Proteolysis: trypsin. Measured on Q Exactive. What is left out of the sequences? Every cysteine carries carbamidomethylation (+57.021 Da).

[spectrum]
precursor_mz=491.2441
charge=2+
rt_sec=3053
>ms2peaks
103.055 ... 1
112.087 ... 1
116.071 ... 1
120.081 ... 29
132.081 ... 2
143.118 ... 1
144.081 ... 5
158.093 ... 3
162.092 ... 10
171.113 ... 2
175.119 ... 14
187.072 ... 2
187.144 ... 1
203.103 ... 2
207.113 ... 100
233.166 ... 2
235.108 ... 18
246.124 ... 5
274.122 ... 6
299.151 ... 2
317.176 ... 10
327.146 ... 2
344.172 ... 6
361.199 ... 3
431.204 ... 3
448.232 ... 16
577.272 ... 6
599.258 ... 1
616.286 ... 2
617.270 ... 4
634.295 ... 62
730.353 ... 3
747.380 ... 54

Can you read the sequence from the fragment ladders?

Neutral mass 980.474 Da (precursor m/z 491.2441, 2+).

y series, reading in from the C-terminus, initial value water plus a proton (19.018):
y1 175.119: +156.101 = R
y2 361.199: +186.080 = W
y3 448.232: +87.033 = S
y4 577.272: +129.040 = E
y5 634.295: +57.023 = G
y6 747.380: +113.085 = L/I
Last y ion to whole peptide (MH+): 234.10 = a mass that would fit A + Y, or F + S, or H + P

Combined: <234.10>LGESWR. These steps give only the mass of each gap. Read L as L or I.

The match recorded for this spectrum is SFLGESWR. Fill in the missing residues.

234.10 Da is SF, whose residues add up to 234.100.
Total: 980.472 Da calculated, 980.474 Da from the precursor.

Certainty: very high, 99%
Peak assignments: 207.113 = a2, 634.295 = y5, 747.380 = y6, 120.081 = immonium F, 235.108 = b2, 448.232 = y3, 175.119 = y1, 577.272 = y4, 344.172 = y2-NH3, 617.270 = y5-NH3, 158.093 = y1-NH3, 431.204 = y3-NH3, 730.353 = y6-NH3, 361.199 = y2, 171.113 = int. LG, 616.286 = y5-H2O, 187.072 = int. GE, 112.087 = immonium R-NH3, 143.118 = int. LG-CO